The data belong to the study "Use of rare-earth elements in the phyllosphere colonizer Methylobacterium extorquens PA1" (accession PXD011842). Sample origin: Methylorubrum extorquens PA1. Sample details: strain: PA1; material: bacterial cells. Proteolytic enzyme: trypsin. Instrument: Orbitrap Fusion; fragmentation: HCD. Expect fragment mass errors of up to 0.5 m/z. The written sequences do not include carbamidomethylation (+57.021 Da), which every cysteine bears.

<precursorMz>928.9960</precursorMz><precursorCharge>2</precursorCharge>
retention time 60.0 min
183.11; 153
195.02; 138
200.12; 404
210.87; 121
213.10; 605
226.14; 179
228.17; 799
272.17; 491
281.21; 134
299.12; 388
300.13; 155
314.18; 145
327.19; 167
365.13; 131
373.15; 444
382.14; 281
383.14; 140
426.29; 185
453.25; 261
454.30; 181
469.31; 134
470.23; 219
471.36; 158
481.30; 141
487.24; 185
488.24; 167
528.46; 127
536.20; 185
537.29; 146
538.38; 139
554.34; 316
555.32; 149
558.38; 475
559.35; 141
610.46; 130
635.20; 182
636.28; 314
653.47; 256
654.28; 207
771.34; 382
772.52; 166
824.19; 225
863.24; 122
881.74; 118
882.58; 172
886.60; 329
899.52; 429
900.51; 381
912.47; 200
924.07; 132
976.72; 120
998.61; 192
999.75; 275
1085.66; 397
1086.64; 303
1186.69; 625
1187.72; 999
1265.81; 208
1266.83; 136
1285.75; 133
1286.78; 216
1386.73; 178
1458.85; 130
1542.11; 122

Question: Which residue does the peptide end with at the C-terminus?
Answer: Arginine [R].

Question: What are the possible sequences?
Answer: NLATATVTSVQNVANTPR (0.99)

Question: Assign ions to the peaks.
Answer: {"y2": 272.17, "y3": 373.15, "y4": 487.24, "y5": 558.38, "y7": 771.34, "y8": 899.52, "y9": 998.61, "y10": 1085.66, "y11": 1186.69, "y12": 1285.75, "y13": 1386.73, "b2": 228.17, "b3": 299.12, "y4-H2O": 469.31, "y4-NH3": 470.23, "b3-H2O": 281.21, "b5-H2O": 453.25, "b6-H2O": 554.34, "b7-H2O": 653.47, "a2": 200.12, "y5 iso1": 559.35}

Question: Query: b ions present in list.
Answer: b2 and b3.

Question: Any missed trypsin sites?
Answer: None were missed.